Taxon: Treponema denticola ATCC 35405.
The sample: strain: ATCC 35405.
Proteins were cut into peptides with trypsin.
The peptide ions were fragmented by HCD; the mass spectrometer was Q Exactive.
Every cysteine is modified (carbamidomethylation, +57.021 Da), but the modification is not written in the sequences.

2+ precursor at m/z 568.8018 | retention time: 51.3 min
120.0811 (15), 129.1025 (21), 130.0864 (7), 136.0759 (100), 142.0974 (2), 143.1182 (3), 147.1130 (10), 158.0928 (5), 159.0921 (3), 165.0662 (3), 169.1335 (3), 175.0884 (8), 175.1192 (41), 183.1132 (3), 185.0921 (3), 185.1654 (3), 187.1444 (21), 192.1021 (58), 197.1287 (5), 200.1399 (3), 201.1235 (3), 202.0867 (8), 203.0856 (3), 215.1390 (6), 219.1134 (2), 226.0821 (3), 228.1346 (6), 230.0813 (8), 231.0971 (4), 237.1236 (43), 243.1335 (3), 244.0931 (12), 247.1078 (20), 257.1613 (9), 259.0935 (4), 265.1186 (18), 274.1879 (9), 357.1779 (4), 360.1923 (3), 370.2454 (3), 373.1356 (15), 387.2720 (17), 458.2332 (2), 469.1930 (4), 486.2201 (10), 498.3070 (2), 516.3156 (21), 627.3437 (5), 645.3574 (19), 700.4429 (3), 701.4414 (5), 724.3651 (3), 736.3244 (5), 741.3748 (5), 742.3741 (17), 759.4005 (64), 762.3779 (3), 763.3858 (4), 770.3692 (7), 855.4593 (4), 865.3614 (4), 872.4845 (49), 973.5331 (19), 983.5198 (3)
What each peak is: Y immonium (136.0759), y6+ (759.4005), y7+ (872.4845), a2+ (237.1236), y1+ (175.1192), y4+ (516.3156), internal TI-CO (187.1444), b2-H2O+ (247.1078), y5+ (645.3574), y8+ (973.5331), b2+ (265.1186), y6-NH3+ (742.3741), y3+ (387.2720), internal NEE (373.1356), internal NE (244.0931), internal INEE (486.2201), y2+ (274.1879), y2-NH3+ (257.1613), internal TI (215.1390), internal IN (228.1346), y1-NH3+ (158.0928), y5-H2O+ (627.3437), internal TI-H2O (197.1287), internal EE-CO (231.0971), y7-NH3+ (855.4593), internal EE (259.0935), internal INE (357.1779), y3-NH3+ (370.2454), b3-H2O+ (360.1923), internal EI (243.1335), internal IN-CO (200.1399), internal NE-H2O (226.0821), y4-H2O+ (498.3070)
Proposed peptides:
#1 YTINEEIVR, probability 99%
Elemental formula: C50H81N13O17; Bond coverage: 8 of 8; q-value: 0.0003; Organism: Treponema denticola; Measured neutral mass: 1135.589 Da; Order taken from the database: none